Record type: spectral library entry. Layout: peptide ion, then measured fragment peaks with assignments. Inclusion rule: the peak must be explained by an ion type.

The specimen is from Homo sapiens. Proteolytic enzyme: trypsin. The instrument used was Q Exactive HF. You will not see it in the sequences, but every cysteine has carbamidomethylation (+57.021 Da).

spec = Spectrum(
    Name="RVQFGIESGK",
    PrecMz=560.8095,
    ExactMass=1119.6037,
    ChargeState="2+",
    peaks={
    102.055: (156, "immonium E"),
    120.081: (120, "immonium F"),
    129.102: (999, "y1-H2O"),
    130.087: (526, "y1-NH3"),
    147.113: (688, "y1"),
    186.124: (293, "y2-H2O"),
    187.107: (123, "y2-NH3"),
    204.134: (664, "y2"),
    291.166: (782, "y3"),
    294.666: (62, "b5 2+"),
    384.236: (144, "b3"),
    402.198: (235, "y4-H2O"),
    420.208: (211, "y4"),
    503.308: (56, "a4"),
    531.299: (66, "b4"),
    552.293: (220, "parent-NH3 2+"),
    588.323: (483, "b5"),
    673.414: (438, "a6"),
    684.379: (52, "b6-NH3"),
    701.410: (509, "b6"),
    802.457: (470, "a7"),
    813.429: (134, "b7-NH3"),
    830.451: (807, "b7"),
    889.487: (248, "a8"),
    917.489: (243, "b8"),
    946.503: (188, "y9-H2O"),
    974.506: (387, "b9")
}
)
Match probability: 0.99

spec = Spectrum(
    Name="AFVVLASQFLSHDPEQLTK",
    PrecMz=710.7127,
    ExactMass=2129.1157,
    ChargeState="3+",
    peaks={
    101.071: (86, "immonium Q"),
    110.071: (45, "immonium H"),
    120.081: (702, "immonium F"),
    129.102: (143, "y1-H2O"),
    130.087: (78, "y1-NH3"),
    147.113: (111, "y1"),
    171.150: (183, "int(VV-CO)"),
    185.129: (87, "int(LA)"),
    185.165: (88, "int(VL-CO)"),
    191.118: (772, "a2"),
    199.144: (146, "int(VV)"),
    213.160: (110, "int(VL)"),
    216.098: (85, "int(SQ)"),
    219.113: (999, "b2"),
    248.161: (200, "y2"),
    318.181: (541, "b3"),
    361.245: (91, "y3"),
    417.252: (76, "b4"),
    489.300: (41, "y4"),
    657.836: (42, "y11 2+"),
    713.355: (39, "y12-NH3 2+"),
    715.398: (464, "y6"),
    765.381: (138, "y13 2+"),
    800.901: (231, "y14 2+"),
    830.416: (90, "y7"),
    857.449: (149, "y15 2+"),
    906.968: (121, "y16 2+"),
    967.486: (127, "y8"),
    1054.522: (189, "y9"),
    1167.585: (111, "y10"),
    1314.661: (135, "y11")
}
)
Match probability: 0.99

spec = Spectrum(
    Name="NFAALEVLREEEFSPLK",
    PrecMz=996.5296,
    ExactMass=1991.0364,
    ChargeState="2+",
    peaks={
    120.081: (881, "immonium F"),
    129.103: (191, "y1-H2O"),
    130.086: (155, "y1-NH3"),
    147.113: (661, "y1"),
    183.149: (156, "int(PL-CO)"),
    211.145: (126, "int(PL)"),
    234.124: (379, "a2"),
    260.197: (107, "y2"),
    262.119: (203, "b2"),
    333.156: (589, "b3"),
    357.250: (999, "y3"),
    404.194: (196, "b4"),
    444.280: (335, "y4"),
    988.003: (141, "parent-NH3 2+"),
    1401.700: (146, "b12"),
    1617.784: (160, "b14-H2O"),
    1635.787: (410, "b14")
}
)
Match probability: 0.99